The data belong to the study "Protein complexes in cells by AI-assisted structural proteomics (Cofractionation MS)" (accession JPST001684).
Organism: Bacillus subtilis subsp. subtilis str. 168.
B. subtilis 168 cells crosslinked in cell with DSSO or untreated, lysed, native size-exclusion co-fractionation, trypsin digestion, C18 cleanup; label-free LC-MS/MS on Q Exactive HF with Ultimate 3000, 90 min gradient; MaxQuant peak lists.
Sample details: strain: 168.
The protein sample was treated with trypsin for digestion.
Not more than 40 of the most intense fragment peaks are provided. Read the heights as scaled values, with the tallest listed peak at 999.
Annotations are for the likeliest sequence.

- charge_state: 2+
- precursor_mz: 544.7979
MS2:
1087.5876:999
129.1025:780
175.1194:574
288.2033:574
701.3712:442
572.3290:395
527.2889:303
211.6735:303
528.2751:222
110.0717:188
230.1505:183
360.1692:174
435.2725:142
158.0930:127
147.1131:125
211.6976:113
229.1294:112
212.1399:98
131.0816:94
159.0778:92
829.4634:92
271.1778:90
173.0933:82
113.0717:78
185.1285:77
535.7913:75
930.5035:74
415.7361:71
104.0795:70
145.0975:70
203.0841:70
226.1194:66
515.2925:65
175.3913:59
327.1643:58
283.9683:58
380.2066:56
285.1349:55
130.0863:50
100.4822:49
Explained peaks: y1 +R (175.12), y2 +I (288.20), y3 +F (435.27), y4 +H (572.33), y5 +E (701.37), y6 +K (829.46), y7 +T (930.50), b2 +GT (159.08), y1-NH3 (158.09), y2-NH3 (271.18), a2 (131.08), precursor-H2O^2 (535.79), H immonium (110.07)
Possible peptides:
1) GTTKEHFIR	99%
Mods: none; Formula: C48H77N15O14; Calculated mass: 1087.5774 Da; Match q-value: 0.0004; Species: Bacillus subtilis; Precursor neutral mass: 1087.581 Da; Stretches of unproven order: G1-T2